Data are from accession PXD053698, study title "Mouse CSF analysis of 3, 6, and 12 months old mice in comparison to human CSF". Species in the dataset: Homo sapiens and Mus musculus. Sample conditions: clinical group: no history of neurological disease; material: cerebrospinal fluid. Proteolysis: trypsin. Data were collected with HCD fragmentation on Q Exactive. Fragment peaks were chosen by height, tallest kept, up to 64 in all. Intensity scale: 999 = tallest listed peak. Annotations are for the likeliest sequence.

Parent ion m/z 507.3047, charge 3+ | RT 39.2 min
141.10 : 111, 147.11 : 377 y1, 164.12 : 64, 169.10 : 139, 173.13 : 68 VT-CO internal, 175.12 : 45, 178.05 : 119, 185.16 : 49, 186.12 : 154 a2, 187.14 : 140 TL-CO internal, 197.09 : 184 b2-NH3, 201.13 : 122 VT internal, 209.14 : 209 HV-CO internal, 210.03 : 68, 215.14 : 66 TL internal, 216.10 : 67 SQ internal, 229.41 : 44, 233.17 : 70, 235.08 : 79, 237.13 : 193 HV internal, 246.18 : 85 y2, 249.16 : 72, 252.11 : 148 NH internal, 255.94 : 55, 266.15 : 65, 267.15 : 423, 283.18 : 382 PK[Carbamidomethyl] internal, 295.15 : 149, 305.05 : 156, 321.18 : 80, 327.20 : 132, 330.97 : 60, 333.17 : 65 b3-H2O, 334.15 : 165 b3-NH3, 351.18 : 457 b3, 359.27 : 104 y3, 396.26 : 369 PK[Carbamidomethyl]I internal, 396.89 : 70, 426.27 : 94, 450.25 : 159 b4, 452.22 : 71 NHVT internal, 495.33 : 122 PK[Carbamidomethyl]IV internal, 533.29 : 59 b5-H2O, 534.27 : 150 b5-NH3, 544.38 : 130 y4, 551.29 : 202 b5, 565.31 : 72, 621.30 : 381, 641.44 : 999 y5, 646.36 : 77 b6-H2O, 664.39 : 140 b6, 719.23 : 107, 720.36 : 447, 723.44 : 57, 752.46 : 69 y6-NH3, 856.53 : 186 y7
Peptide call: VNHVTLSQPK[Carbamidomethyl]IVK
How sure: 90%
Modified residues: carbamidomethylation on K10; Explained intensity: 64%; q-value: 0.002; Residues the ladder does not order: V1-H3, S7-Q8